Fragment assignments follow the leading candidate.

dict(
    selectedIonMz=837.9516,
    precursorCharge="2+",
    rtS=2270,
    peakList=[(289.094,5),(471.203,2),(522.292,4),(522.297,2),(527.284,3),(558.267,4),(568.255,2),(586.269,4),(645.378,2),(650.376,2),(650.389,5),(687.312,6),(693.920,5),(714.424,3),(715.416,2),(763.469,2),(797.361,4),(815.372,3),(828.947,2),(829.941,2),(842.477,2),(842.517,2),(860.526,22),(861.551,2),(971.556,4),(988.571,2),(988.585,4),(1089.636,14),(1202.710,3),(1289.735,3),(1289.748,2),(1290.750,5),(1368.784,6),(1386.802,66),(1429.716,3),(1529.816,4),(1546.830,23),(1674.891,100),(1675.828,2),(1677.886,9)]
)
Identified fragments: y4 at 522.29; y5 at 650.39; y6 at 763.47; y7 at 860.53; y8 at 988.59; y9 at 1089.64; y10 at 1202.71; y11 at 1289.75; y11^2 at 645.38; y12 at 1386.80; y13 at 1546.83; b3 at 289.09; b6 at 586.27; b7 at 687.31; b8 at 815.37; b13 at 1429.72; y7-H2O at 842.52; y8-NH3 at 971.56; y12-H2O at 1368.78; y13-NH3 at 1529.82; b6-H2O at 568.26; b8-H2O at 797.36; a6 at 558.27; precursor-H2O^2 at 828.95; precursor at 1674.89; internal PSLTQ at 527.28; internal PIKFEV at 714.42
Best match: GAC(cam)PSLTQPIKFEVK (99%)
Formula: C75H123N19O22S
Cleavages seen: 11 of 14
Order taken from the database: G1-A2, F12-E13, V14-K15

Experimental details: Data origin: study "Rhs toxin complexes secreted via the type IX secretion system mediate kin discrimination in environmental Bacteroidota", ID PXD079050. Source organism: Chryseobacterium nematophagum. Experimental condition: material: culture supernatant (secreted proteins); time: overnight culture; extract: TCA precipitation. Proteins were proteolysed with trypsin. Instrument for these spectra: timsTOF HT.